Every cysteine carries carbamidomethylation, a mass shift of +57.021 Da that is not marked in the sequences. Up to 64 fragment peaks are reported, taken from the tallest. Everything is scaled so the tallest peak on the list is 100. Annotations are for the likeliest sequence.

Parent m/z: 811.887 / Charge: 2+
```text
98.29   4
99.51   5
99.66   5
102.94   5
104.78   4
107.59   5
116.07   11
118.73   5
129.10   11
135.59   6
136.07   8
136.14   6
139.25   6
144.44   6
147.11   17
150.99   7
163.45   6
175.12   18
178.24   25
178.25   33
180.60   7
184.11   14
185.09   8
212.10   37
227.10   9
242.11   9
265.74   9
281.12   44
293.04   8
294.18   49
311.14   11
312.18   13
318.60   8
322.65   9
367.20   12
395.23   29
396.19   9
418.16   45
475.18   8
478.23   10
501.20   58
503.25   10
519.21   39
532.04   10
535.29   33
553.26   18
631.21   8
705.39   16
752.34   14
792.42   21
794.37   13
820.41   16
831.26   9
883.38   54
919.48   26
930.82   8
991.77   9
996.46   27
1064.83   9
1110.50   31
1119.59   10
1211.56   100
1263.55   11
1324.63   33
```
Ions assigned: 136.07 = imm. Y; 175.12 = y1; 184.11 = a2; 212.10 = b2; 281.12 = b3-H2O; 312.18 = y2; 752.34 = y5; 883.38 = y6; 996.46 = y7; 1110.50 = y8; 1211.56 = y9; 1324.63 = y10
Rank 1: NPSITNIMNYYHR
Assignment confidence: 0.99
Chemical formula: C71H107N21O21S | Calculated mass: 1621.7671 Da | Measured neutral mass: 1621.759 Da

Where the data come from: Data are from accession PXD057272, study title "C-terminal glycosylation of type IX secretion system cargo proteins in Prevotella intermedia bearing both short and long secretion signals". Derived from Prevotella intermedia ATCC 25611 = DSM 20706. Conditions of this sample: strain: ATCC 25611; medium: brain-heart infusion and tryptic soy broth with hemin, vitamin K and cysteine; time: 24 h growth. The proteins had been digested by trypsin. Data were collected with HCD fragmentation on Orbitrap Fusion Lumos.